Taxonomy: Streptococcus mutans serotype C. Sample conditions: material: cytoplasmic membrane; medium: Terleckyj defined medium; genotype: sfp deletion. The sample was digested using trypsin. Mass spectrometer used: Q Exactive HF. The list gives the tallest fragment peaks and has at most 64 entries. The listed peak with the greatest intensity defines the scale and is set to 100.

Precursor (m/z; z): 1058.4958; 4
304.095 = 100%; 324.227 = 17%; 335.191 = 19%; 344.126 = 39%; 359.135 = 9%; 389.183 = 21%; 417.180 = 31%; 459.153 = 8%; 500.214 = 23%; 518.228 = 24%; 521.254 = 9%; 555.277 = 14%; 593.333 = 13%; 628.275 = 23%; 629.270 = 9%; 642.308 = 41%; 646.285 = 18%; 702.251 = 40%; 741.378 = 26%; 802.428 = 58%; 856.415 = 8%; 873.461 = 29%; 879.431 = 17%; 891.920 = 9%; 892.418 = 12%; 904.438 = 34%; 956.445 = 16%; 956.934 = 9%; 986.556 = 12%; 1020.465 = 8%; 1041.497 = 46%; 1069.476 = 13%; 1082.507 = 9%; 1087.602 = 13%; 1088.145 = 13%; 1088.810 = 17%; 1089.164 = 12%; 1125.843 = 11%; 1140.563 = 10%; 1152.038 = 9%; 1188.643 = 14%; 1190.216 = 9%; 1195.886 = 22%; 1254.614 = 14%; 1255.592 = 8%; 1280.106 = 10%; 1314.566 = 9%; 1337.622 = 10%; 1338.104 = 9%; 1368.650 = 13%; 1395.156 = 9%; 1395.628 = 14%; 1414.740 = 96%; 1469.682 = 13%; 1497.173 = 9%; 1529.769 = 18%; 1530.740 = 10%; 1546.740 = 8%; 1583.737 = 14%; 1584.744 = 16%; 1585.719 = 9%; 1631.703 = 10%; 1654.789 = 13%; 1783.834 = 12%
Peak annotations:
335.19: y3
555.28: y5
642.31: y6
741.38: y7
904.44: y8
1041.50: y9
521.25: y9++
1140.56: y10
1254.61: y11
1368.65: y12
1469.68: y13
1583.74: y14
1654.79: y15
891.92: y17++
1020.47: y20++
1280.11: y24++
1337.62: y25++
1497.17: y28++
1631.70: y31++
1088.15: y31+++
1125.84: y32+++
1195.89: y34+++
304.10: b3
417.18: b4
518.23: b5
646.29: b6
856.42: b8
500.21: b5-H2O
628.28: b6-H2O
956.45: b18-H2O++
956.93: b18-NH3++
1152.04: b21-H2O++
389.18: a4
324.23: internal-PIL
892.42: y17++ isotope
1584.74: y14 isotope
Call: DMGLTQPILGPDGFN[Deamidated]DEKYVEGAGAANTNNVHYVSGYSTK
P(correct): 50%
Also possible: DMGLTQPILGPDGFNDEKYVEGAGAANTNNVHYVSGYSTK via the M+1 peak (20%); DMGLTQPILGPDGFNDEKYVEGAGAAN[Deamidated]TNNVHYVSGYSTK (10%)
Precursor neutral mass: 4229.954 Da